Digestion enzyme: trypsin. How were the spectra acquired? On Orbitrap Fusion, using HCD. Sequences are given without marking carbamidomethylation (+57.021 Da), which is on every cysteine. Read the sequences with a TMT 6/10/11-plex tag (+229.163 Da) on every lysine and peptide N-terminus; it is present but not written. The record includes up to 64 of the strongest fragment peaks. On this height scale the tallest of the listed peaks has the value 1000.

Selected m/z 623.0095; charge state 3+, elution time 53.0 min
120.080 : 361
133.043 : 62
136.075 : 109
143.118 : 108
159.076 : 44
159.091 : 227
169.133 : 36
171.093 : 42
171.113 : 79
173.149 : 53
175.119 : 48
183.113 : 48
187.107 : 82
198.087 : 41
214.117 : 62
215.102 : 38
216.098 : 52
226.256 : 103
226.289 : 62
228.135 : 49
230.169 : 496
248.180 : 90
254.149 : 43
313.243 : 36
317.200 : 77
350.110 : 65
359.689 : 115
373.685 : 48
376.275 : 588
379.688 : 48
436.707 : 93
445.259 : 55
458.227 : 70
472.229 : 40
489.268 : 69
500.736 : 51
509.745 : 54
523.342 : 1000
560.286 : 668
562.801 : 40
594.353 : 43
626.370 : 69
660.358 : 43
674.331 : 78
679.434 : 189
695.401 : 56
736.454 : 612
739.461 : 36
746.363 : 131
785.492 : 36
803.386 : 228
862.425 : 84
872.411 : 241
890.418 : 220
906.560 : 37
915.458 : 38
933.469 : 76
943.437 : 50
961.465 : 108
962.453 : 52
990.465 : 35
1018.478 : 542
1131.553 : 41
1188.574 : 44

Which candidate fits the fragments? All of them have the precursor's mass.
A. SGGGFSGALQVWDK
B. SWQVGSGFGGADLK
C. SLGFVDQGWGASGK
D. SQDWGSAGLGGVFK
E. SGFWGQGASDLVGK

Answer: D

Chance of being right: 0.99
Peak assignments: 523.342 -> y2 | 560.286 -> b3 | 736.454 -> y5 | 376.275 -> y1 | 1018.478 -> b8 | 230.169 -> whole tag | 120.080 -> F immonium | 872.411 -> b6-H2O | 803.386 -> b5 | 159.091 -> W immonium | 890.418 -> b6 | 679.434 -> y4 | 746.363 -> b4 | 961.465 -> b7 | 143.118 -> int GL-CO | 862.425 -> a6 | 171.113 -> int GL | 317.200 -> b1 | 214.117 -> int GGV | 445.259 -> b2 | 216.098 -> int GSA | 943.437 -> b7-H2O | 228.135 -> int GLG | 159.076 -> int SA | 1188.574 -> b10 | 1131.553 -> b9 | 198.087 -> int GSA-H2O | 906.560 -> y7